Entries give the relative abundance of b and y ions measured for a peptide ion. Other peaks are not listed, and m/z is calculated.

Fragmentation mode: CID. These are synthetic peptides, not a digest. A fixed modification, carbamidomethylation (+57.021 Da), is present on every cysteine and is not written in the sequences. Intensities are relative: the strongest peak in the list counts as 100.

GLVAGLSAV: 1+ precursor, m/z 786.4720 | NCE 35
    398.24 : 3 <b5>
    446.26 : 5 <y5>
    511.32 : 37 <b6>
    517.30 : 18 <y6>
    598.36 : 39 <b7>
    616.37 : 6 <y7>
    669.39 : 100 <b8>

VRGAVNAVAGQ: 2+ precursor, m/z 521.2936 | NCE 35
    204.10 : 24 <y2>
    256.18 : 3 <b2>
    275.14 : 41 <y3>
    334.70 : 2 <b7²⁺>
    374.20 : 11 <y4>
    384.24 : 9 <b4>
    419.75 : 14 <b9²⁺>
    445.24 : 7 <y5>
    448.26 : 12 <b10²⁺>
    471.76 : 16 <y10²⁺>
    483.30 : 15 <b5>
    559.28 : 7 <y6>
    597.35 : 8 <b6>
    658.35 : 3 <y7>
    668.38 : 19 <b7>
    729.39 : 2 <y8>
    767.45 : 100 <b8>
    786.41 : 5 <y9>
    838.49 : 69 <b9>
    895.51 : 42 <b10>
    942.51 : 1 <y10>

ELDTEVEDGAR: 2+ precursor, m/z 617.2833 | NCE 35
    175.12 : 1 <y1>
    243.13 : 5 <b2>
    246.16 : 2 <y2>
    303.18 : 15 <y3>
    358.16 : 3 <b3>
    418.20 : 39 <y4>
    438.71 : 7 <y8²⁺>
    459.21 : 5 <b4>
    496.22 : 6 <y9²⁺>
    547.25 : 100 <y5>
    552.76 : 43 <y10²⁺>
    588.25 : 16 <b5>
    646.32 : 93 <y6>
    687.32 : 15 <b6>
    775.36 : 34 <y7>
    816.36 : 6 <b7>
    876.41 : 16 <y8>
    931.39 : 4 <b8>
    991.43 : 29 <y9>
    1059.45 : 4 <b10>

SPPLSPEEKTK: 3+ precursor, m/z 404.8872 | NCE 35
    185.09 : 8 <b2>
    366.20 : 2 <y6²⁺>
    376.26 : 8 <y3>
    466.26 : 3 <y8²⁺>
    505.30 : 3 <y4>
    514.78 : 100 <y9²⁺>
    563.31 : 2 <y10²⁺>
    818.43 : 1 <y7>

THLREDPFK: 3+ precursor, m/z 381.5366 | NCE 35
    120.06 : 2 <b2²⁺>
    147.11 : 11 <y1>
    196.12 : 2 <y3²⁺>
    239.11 : 57 <b2>
    254.65 : 3 <b4²⁺>
    294.18 : 5 <y2>
    319.17 : 3 <b5²⁺>
    352.20 : 7 <b3>
    376.69 : 40 <b6²⁺>
    391.23 : 100 <y3>
    396.21 : 5 <y6²⁺>
    425.21 : 18 <b7²⁺>
    452.75 : 86 <y7²⁺>
    498.75 : 22 <b8²⁺>
    508.30 : 5 <b4>
    521.28 : 16 <y8²⁺>
    752.37 : 5 <b6>
    849.42 : 2 <b7>

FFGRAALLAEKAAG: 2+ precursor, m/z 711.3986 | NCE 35
    295.14 : 1 <b2>
    346.21 : 5 <y4>
    382.22 : 5 <b7²⁺>
    457.77 : 2 <y10²⁺>
    474.28 : 2 <b9²⁺>
    475.25 : 4 <y5>
    508.27 : 3 <b4>
    538.80 : 3 <b10²⁺>
    546.29 : 8 <y6>
    564.33 : 3 <y12²⁺>
    579.30 : 3 <b5>
    602.85 : 13 <b11²⁺>
    637.86 : 5 <y13²⁺>
    638.36 : 100 <b12²⁺>
    650.34 : 7 <b6>
    659.37 : 11 <y7>
    673.88 : 75 <b13²⁺>
    763.42 : 17 <b7>
    772.46 : 3 <y8>
    843.49 : 1 <y9>
    876.51 : 40 <b8>
    914.53 : 2 <y10>
    947.55 : 30 <b9>
    1076.59 : 47 <b10>
    1204.68 : 5 <b11>
    1275.72 : 2 <b12>

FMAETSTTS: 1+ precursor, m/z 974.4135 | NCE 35
    350.15 : 1 <b3>
    479.20 : 3 <b4>
    496.22 : 6 <y5>
    580.24 : 13 <b5>
    625.27 : 8 <y6>
    667.28 : 17 <b6>
    696.30 : 9 <y7>
    768.32 : 22 <b7>
    827.35 : 2 <y8>
    869.37 : 100 <b8>